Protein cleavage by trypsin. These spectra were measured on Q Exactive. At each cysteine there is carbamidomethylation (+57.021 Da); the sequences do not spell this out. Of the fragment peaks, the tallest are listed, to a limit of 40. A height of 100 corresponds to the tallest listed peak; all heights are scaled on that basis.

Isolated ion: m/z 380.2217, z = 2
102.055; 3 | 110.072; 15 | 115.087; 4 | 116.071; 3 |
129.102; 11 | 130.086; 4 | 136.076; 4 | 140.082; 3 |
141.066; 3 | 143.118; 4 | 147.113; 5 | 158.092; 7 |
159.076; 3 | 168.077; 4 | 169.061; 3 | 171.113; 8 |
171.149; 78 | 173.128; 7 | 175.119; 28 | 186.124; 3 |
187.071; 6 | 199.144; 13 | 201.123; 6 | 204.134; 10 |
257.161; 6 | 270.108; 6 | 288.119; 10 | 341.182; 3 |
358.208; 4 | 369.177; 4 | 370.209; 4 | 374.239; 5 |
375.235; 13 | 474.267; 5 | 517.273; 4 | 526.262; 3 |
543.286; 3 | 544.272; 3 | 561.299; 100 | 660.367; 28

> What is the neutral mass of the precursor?
That works out to 758.429 Da: (m/z − 1.00728) × 2.

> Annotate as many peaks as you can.
mz,ion
102.055,imm. E
158.092,y1-17
159.076,internal-GE-28
169.061,internal-GE-18
171.149,a2
173.128,internal-TV-28
175.119,y1
187.071,internal-GE
199.144,b2
201.123,internal-TV
257.161,y2-17
270.108,internal-GET-18
288.119,internal-GET
358.208,y3-17
375.235,y3
543.286,y5-18
544.272,y5-17
561.299,y5
660.367,y6

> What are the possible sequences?
VVGETVR [0.98]

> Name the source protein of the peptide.
Uncharacterized protein (Synpcc7942_0130, Q31S07), residues 122 to 128.

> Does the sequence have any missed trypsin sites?
No, none.